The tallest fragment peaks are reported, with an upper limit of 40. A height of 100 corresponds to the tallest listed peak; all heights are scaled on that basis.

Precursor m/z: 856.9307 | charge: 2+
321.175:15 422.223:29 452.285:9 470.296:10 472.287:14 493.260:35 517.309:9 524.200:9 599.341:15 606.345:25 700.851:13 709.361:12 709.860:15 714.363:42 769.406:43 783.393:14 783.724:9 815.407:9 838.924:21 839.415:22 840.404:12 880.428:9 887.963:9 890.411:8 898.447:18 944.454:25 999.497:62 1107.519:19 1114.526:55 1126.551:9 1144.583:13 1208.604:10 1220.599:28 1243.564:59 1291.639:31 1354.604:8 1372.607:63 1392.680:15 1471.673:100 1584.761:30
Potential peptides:
* KIVEEDTEYLATSSK | 99%
PTMs: none | Calculated mass: 1711.8516 Da | Matched intensity: 78% | Backbone bonds with an ion: 12 of 14 | Observed mass: 1711.847 Da
Marked peaks: 1471.67 (y13) | 1372.61 (y12) | 999.50 (y9) | 1243.56 (y11) | 1114.53 (y10) | 769.41 (y7) | 714.36 (b6) | 493.26 (y5) | 1291.64 (b11) | 1584.76 (y14) | 422.22 (y4) | 1220.60 (b10) | 944.45 (b8) | 606.35 (y6) | 1107.52 (b9) | 898.45 (y8) | 599.34 (b5) | 1392.68 (b12) | 321.18 (y3) | 470.30 (b4) | 452.29 (b4-H2O) | 815.41 (b7) | 1354.60 (y12-H2O)

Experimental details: Peptides were produced with trypsin as the protease. Which instrument and fragmentation? LTQ Orbitrap Velos and CID.